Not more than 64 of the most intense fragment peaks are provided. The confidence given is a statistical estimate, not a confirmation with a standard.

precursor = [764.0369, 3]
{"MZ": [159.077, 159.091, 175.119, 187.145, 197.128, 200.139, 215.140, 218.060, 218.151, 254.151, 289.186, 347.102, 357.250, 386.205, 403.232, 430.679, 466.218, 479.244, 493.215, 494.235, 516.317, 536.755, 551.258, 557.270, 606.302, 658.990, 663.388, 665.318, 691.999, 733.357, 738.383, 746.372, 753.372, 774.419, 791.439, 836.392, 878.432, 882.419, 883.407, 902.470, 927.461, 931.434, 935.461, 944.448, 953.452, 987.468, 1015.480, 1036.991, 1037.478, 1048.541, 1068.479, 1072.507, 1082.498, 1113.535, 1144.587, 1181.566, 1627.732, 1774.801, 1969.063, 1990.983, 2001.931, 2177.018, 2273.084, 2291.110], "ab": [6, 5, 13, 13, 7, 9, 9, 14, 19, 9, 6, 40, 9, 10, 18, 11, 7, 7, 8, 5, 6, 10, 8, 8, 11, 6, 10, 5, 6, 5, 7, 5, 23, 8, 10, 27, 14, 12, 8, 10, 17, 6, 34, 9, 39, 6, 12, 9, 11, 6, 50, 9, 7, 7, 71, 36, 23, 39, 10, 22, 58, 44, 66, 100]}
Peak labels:
200.14 y2-H2O
218.15 y2
254.15 b3-H2O
836.39 b8
1144.59 y11
2001.93 y18-NH3
2177.02 y20
Top candidate: LGTYSGAE[Carbamidomethyl]YFGVTPDLMNVAK [0.25]; something else [0.75]
Neutral mass: 2289.089 Da

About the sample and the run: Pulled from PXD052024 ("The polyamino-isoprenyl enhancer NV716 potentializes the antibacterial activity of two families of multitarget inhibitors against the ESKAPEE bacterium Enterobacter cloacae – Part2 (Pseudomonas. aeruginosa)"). Organism of origin: Pseudomonas aeruginosa BWHPSA046. The sample: strain: PAO1; material: total cell lysate; extract: streptavidin enrichment of desthiobiotin-clicked proteins. The proteins underwent trypsin digestion. Acquired on Q Exactive Plus. Note that fragments of known charge are reported as if singly charged.